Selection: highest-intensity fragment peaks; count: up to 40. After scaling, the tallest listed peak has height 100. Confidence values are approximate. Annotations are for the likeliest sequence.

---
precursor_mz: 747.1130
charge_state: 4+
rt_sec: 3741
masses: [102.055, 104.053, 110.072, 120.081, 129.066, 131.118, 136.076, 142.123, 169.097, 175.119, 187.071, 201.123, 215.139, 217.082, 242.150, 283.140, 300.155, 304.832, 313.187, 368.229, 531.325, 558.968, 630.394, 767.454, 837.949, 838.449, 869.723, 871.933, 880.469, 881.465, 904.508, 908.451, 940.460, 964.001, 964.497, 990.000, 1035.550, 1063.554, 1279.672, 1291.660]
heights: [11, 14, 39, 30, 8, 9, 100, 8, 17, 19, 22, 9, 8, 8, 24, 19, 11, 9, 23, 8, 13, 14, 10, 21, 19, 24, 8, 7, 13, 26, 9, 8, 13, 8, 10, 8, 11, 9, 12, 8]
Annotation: y_1 = 175.119 | y_5 = 531.325 | y_6 = 630.394 | y_7 = 767.454 | y_8 = 904.508 | y_9 = 1035.550 | y_11 = 1279.672 | y_15²⁺ = 837.949 | y_15³⁺ = 558.968 | y_16²⁺ = 881.465 | b_2 = 187.071 | b_3 = 300.155 | a_1 = 102.055 | int. PA = 169.097 | int. SL = 201.123 | int. ES = 217.082 | int. PAN = 283.140 | M immonium = 104.053 | H immonium = 110.072 | Y immonium = 136.076 | y_15²⁺ iso1 = 838.449
Top candidate: EGIMDEGESLYSPANIMLMHHVTAALR (90%)
Mods: none
Elemental formula: C128H205N35O41S3
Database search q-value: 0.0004
Protein match: Protein translocase subunit SecA (secA, Q8X996)
Protein positions: 289-315
Protein's organism: Escherichia coli
Precursor neutral mass: 2984.423 Da

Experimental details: Derived from Escherichia coli. Sample conditions: strain: K-12 BW25113; material: cell lysate (soluble high molecular weight proteome); treatment: crosslinked with disuccinimidyl suberate; extract: SEC fractions pooled, SCX and hSAX fractionation; fraction: SCX 18, hSAX 10. Peptides were produced with trypsin as the protease. Instrument for these spectra: Q Exactive.